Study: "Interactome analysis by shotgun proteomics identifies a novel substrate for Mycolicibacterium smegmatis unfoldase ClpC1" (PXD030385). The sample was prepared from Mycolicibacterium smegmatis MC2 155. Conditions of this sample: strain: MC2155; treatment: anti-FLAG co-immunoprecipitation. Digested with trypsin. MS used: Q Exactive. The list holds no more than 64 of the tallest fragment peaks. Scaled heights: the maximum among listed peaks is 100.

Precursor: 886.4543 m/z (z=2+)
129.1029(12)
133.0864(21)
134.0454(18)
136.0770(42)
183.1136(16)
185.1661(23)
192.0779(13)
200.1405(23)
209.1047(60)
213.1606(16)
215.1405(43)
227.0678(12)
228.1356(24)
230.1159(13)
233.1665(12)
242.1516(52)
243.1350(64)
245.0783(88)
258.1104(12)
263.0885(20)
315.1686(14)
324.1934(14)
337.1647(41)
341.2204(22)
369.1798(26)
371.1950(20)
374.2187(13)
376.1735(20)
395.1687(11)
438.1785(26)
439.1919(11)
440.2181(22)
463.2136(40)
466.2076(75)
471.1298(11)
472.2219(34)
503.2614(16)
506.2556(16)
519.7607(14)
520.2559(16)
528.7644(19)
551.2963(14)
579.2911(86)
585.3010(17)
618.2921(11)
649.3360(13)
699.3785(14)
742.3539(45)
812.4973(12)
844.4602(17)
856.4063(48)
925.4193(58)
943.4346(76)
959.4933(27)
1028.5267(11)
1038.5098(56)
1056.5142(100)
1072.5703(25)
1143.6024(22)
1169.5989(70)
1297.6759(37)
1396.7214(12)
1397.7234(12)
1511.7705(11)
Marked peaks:
y1 +D	134.0454
y2 +E	263.0885
y3 +L	376.1735
b2 +AH	209.1047
b3 +Q	337.1647
b4 +E	466.2076
b5 +I	579.2911
b6 +Y	742.3539
b7 +N	856.4063
b8 +S	943.4346
b8^2+	472.2219
b9 +L	1056.5142
b9^2+	528.7644
b10 +L	1169.5989
b10^2+	585.3010
b11 +Q	1297.6759
b11^2+	649.3360
b12 +V	1396.7214
y2-H2O	245.0783
b8-H2O	925.4193
b8-H2O^2+	463.2136
b9-H2O	1038.5098
b9-H2O^2+	519.7607
b9-NH3^2+	520.2559
a5	551.2963
a9	1028.5267
VL-CO internal	185.1661
QV-CO internal	200.1405
VL internal	213.1606
EI-CO internal	215.1405
QV internal	228.1356
QE-CO internal	230.1159
LQ internal	242.1516
EI internal	243.1350
QE internal	258.1104
NSL internal	315.1686
LQV internal	341.2204
QEI internal	371.1950
HQE internal	395.1687
Y immonium	136.0770
b12 isotope	1397.7234
Sequence: AHQEIYNSLLQVLED
Probability: 99%
Elemental formula: C78H122N20O27; Calculated monoisotopic mass: 1770.8788 Da; Precursor mass error: +8.6 ppm; Explained intensity: 80%; Bonds covered: 13 of 14; Species: Mycolicibacterium smegmatis; Neutral mass: 1770.894 Da